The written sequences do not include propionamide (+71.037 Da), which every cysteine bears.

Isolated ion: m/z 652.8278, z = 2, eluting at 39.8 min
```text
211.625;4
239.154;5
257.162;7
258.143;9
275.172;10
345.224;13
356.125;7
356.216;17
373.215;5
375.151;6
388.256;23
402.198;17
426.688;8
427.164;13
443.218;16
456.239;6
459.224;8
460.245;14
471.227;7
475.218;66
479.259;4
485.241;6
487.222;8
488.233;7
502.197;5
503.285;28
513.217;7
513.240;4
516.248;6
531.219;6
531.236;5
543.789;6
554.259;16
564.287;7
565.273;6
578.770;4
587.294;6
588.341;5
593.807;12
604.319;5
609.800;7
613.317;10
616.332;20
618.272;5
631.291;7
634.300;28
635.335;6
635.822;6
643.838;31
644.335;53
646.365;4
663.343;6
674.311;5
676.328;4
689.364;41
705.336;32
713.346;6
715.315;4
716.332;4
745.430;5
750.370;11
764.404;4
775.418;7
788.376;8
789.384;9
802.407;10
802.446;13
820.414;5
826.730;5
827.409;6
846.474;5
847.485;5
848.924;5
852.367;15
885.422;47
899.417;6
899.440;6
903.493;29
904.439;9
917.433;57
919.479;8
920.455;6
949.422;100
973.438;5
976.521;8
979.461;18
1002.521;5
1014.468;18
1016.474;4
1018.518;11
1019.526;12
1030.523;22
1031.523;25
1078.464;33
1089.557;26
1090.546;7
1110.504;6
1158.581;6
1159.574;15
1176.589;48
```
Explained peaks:
345.224 → y3
356.216 → b3
426.688 → y7(2+)
443.218 → y4-17
460.245 → y4
475.218 → y8(2+)
487.222 → internal-IEPM[Oxidation]
531.219 → y9-17(2+)
634.300 → y5
705.336 → y6
788.376 → y7-64
852.367 → y7
885.422 → y8-64
949.422 → y8
1014.468 → y9-64
1078.464 → y9
Shortlist:
1) IIEPM[Oxidation]ACDGLR	99%
Formula: C54H93N15O18S2 | Monoisotopic mass: 1303.6264 Da | Bond coverage: 7 of 10 | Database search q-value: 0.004 | From protein: Plasma membrane calcium-transporting ATPase 3 (ATP2B3, Q16720) | Taxon: Homo sapiens | Measured neutral mass: 1303.641 Da
Probably co-isolated: KSADTLWDIQK (2+, m/z 652.85): y2 275.172, y3 388.256, b4 402.198, y4 503.285, b6 616.332, y5 689.364, b7 802.407, y6 802.446, y7 903.493, b8 917.433, y8 1018.518, b9 1030.523, y9 1089.557, b10 1158.581, y10 1176.589

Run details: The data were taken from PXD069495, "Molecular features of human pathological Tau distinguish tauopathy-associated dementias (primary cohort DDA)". The sample analysed here came from Homo sapiens. Recorded for this sample: material: cerebral cortex; clinical group: chronic traumatic encephalopathy; extract: sarkosyl-insoluble fraction. Digest: trypsin. The data come from timsTOF Pro.